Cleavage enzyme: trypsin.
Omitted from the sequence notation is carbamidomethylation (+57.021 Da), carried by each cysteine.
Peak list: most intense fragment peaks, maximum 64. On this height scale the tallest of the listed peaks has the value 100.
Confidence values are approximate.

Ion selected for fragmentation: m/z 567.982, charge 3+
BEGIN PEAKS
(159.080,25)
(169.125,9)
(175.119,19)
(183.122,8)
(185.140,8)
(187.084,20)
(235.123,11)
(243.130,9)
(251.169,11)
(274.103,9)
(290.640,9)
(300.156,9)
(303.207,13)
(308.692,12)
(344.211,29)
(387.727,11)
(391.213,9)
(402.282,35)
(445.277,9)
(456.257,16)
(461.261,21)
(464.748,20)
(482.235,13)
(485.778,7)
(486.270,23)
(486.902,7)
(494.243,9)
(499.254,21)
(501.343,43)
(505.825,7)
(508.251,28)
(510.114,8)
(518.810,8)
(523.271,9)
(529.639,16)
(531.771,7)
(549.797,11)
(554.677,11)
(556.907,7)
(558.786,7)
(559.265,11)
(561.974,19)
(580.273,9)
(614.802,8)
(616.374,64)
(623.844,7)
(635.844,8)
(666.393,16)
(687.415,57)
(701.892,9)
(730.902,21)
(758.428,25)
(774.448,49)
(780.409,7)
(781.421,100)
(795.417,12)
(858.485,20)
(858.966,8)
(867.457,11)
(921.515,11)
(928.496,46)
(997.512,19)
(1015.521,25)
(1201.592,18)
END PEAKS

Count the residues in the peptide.
Number of residues: 15.

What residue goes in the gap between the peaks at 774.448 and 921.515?
Spacing 147.067 -> phenylalanine (F), residue mass 147.068.

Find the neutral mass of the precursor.
Neutral mass: 1700.924 Da; formula: (m/z − 1.00728) × 3.

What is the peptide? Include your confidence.
1) DAIRPIDFSADVVKR - almost certain

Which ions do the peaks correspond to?
b7 781.421; y5 616.374; y6 687.415; y7 774.448; b8 928.496; y3 402.282; y6 2+ 344.211; y13 2+ 758.428; b9 1015.521; b9-H2O 2+ 499.254; y8 2+ 461.261; b8 2+ 464.748; b9-H2O 997.512; precursor-H2O 3+ 561.974; y1 175.119; b11 1201.592; b4 456.257; b6 666.393; y14 3+ 529.639; y5 2+ 308.692; y7 2+ 387.727; y8 921.515; b3 300.156; int. SAD 274.103; b7 2+ 391.213; y12 2+ 701.892; y11 2+ 623.844